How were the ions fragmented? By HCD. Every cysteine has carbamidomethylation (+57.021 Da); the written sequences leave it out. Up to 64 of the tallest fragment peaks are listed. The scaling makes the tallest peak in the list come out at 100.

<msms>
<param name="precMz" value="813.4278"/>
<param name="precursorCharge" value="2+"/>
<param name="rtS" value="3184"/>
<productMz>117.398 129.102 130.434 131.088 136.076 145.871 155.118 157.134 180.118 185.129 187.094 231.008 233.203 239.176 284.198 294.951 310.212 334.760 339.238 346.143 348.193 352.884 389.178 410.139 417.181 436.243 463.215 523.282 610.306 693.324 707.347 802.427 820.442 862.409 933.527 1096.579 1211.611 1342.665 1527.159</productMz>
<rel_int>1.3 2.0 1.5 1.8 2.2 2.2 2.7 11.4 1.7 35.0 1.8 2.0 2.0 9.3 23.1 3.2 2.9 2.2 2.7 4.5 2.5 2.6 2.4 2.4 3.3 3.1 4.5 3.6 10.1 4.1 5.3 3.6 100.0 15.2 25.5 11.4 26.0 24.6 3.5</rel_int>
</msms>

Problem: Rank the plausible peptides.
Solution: IAVMDYLPISSTSTK (confident)

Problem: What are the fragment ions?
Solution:
436.243	y4
523.282	y5
610.306	y6
820.442	y8
933.527	y9
1096.579	y10
1211.611	y11
1342.665	y12
185.129	b2
284.198	b3
693.324	b6
129.102	y1-H2O
802.427	y8-H2O
157.134	a2
346.143	int. VMD
410.139	int. MDY
417.181	int. AVMD
136.076	imm Y